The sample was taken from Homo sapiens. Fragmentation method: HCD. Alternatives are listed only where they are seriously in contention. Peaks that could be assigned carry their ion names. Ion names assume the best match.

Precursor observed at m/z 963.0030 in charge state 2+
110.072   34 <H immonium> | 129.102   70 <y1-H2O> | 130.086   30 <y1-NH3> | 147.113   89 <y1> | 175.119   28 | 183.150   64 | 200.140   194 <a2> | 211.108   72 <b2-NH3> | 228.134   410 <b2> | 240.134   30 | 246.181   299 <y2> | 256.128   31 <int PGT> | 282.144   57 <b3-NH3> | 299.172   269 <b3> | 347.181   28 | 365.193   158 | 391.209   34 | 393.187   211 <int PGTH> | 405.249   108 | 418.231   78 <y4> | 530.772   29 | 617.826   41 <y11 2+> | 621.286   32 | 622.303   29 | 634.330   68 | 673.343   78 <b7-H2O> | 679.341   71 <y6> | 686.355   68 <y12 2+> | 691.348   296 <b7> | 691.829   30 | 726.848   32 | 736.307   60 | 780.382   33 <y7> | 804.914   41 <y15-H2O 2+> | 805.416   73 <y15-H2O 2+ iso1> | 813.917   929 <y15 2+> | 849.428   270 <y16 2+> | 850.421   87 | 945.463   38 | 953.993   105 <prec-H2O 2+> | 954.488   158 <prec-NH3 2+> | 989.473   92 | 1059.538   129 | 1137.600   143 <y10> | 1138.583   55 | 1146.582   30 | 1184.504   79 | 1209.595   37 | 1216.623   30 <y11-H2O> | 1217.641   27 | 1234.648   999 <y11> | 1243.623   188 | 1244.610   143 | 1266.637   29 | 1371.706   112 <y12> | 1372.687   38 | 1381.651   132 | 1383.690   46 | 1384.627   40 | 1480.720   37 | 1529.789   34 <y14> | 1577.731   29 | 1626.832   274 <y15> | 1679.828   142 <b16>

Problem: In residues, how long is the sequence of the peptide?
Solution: Residue count: 18.

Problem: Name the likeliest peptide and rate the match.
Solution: NLAPGTHPPFLTFNGDVK - 0.99

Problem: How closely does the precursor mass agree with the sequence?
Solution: A theoretical m/z of 962.9994 puts the error at +3.7 ppm.

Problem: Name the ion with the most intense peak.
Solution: The peak at m/z 1234.648 is the ion y11, which here means the last 11 residues (PPFLTFNGDVK), charge 1+.